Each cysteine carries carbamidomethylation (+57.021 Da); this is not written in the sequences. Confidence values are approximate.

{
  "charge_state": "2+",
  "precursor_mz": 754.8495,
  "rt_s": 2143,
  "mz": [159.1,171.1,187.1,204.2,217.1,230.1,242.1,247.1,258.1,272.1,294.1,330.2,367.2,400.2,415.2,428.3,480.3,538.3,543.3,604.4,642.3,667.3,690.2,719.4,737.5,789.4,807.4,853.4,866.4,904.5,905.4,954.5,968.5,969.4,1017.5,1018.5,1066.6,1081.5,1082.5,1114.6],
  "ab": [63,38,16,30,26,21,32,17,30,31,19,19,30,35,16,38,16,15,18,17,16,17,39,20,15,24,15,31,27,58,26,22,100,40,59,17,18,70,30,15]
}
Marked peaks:
| m/z | ion |
|---|---|
| 294.1 | y2 |
| 538.3 | y4 |
| 667.3 | y5 |
| 853.4 | y7 |
| 968.5 | y8 |
| 1081.5 | y9 |
| 171.1 | b2 |
| 242.1 | b3 |
| 428.3 | b4 |
| 737.5 | b7-18 |
| 400.2 | a4 |
| 159.1 | immonium W |
| 969.4 | y8 13C |
| 1082.5 | y9 13C |
Candidates:
  GLAWIDVSEDEM[+15.9949]K: 0.99
Modified residues: oxidation on M12 | Precursor error: -1.3 ppm | Intensity explained: 46% | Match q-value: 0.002 | Measured neutral mass: 1507.684 Da | Order not fixed by the main ion series: G1-L2, V7-S8, D10-E11, M12-K13

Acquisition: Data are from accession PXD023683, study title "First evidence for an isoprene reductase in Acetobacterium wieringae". Conditions of this sample: organism: enrichment culture (Acetobacterium wieringae and Comamonas sp.); material: cells; medium: H2/bicarbonate minimal medium; treatment: isoprene; time: 10 days. Enzyme used for proteolysis: trypsin. Peptides were fragmented with HCD and the spectra were recorded on Orbitrap Fusion Lumos. Low-resolution MS/MS; allow 0.5 m/z on fragment masses.